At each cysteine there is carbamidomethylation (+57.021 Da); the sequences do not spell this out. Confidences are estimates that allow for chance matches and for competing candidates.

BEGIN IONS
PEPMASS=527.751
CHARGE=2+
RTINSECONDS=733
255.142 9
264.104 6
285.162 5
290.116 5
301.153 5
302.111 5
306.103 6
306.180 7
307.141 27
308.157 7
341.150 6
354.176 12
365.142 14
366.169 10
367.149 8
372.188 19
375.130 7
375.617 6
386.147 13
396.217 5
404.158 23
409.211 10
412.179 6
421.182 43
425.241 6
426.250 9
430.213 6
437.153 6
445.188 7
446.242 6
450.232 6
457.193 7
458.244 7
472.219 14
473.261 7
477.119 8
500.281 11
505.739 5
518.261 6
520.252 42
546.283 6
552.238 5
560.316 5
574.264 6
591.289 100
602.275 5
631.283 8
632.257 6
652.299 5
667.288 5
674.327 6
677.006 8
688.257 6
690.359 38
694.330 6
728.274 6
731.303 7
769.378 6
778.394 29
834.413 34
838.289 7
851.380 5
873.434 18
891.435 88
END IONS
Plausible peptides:
#1 YGGSVAVNCK | very high
Formula: C44H71N13O15S
Explained intensity: 53%
Backbone bonds with an ion: 7 of 9
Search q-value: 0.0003
Source protein: Uncharacterized protein LOC113083028 (LOC113083028, A0A6P6NM61)
Neutral mass: 1053.487 Da
Order not shown by the fragments: G3-S4, C9-K10
Labelled peaks: 591.29 (y5); 891.44 (y9); 421.18 (y3); 520.25 (y4); 690.36 (y6); 834.41 (y8); 307.14 (y2); 404.16 (y3-NH3); 873.43 (y9-H2O); 365.14 (b4); 445.19 (int AVNC); 574.26 (y5-NH3); 290.12 (y2-NH3)

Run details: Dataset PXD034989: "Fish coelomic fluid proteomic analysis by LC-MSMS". Peptides were produced with trypsin as the protease. Note that the instrument was timsTOF Pro.